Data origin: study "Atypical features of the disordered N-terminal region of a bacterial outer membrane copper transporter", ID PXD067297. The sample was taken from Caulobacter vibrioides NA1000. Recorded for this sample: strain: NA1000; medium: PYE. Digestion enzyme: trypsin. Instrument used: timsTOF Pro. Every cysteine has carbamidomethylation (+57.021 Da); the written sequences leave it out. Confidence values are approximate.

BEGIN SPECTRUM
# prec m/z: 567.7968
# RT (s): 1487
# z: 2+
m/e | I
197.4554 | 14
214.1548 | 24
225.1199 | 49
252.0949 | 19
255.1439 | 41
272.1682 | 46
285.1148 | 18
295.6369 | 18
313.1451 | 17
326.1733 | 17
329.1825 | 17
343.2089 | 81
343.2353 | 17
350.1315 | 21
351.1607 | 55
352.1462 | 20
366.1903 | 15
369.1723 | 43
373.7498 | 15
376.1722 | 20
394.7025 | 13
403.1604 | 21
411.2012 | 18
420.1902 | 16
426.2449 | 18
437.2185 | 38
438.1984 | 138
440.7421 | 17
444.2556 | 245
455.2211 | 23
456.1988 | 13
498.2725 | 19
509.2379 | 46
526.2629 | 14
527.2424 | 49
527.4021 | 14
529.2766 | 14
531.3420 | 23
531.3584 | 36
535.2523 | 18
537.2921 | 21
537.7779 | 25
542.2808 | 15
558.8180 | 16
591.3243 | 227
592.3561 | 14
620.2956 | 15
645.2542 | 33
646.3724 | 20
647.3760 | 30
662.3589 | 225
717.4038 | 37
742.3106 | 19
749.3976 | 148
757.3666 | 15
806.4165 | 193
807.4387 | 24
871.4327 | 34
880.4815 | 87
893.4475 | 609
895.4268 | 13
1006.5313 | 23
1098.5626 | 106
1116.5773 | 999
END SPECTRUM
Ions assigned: 272.1682 [y2 +PR], 343.2089 [y3 +A], 444.2556 [y4 +T], 591.3243 [y5 +F], 662.3589 [y6 +A], 749.3976 [y7 +S], 806.4165 [y8 +G], 893.4475 [y9 +S], 1006.5313 [y10 +L], 329.1825 [b3 +QLS], 255.1439 [y2-NH3], 426.2449 [y4-H2O], 394.7025 [y8-H2O^2+], 225.1199 [b2-NH3], 369.1723 [b4-NH3], 455.2211 [b5-H2O], 526.2629 [b6-H2O], 527.2424 [b6-NH3], 214.1548 [a2]
Best match: QLSGSAFTAPR
Estimated confidence: 99%
PTMs: none
Elemental formula: C49H79N15O16
Calculated mass: 1133.5829 Da
Matched intensity: 48%
Bonds covered: 9 of 10
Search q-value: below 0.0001
From protein: Homogentisate 1,2-dioxygenase (hmgA, B8H072)
Protein positions: 40-50
Organism: Caulobacter vibrioides
Observed mass: 1133.579 Da
Residues the ladder does not order: P10-R11